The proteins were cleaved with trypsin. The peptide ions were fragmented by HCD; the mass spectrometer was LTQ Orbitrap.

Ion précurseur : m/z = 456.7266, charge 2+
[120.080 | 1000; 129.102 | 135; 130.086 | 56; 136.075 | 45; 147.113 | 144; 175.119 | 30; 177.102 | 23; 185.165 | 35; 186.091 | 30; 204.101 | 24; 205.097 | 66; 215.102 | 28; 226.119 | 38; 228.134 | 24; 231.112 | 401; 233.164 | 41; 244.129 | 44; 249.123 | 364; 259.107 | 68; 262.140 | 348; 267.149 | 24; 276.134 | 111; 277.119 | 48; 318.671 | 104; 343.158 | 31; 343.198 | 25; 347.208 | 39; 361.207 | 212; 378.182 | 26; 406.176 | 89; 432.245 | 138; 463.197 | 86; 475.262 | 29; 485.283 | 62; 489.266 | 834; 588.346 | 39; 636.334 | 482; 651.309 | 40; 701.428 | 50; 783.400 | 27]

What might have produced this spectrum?
* EFFGAVDK	0.99

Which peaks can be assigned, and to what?
immonium F (120.080) | y5 (489.266) | y6 (636.334) | a2 (249.123) | y2 (262.140) | y3 (361.207) | y1 (147.113) | y4 (432.245) | y1-H2O (129.102) | internal-FGA (276.134) | y6++ (318.671) | b3-H2O (406.176) | b4-H2O (463.197) | b2-H2O (259.107) | internal-FG (205.097) | y1-NH3 (130.086) | b2 (277.119) | y2-H2O (244.129) | b6 (651.309) | internal-GAVD (343.158) | internal-VD (215.102) | y7 (783.400) | y3-H2O (343.198) | internal-GAV (228.134) | internal-FG-CO (177.102)

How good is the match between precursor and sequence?
Calculation gives m/z 456.7267, hence an error of -0.3 ppm.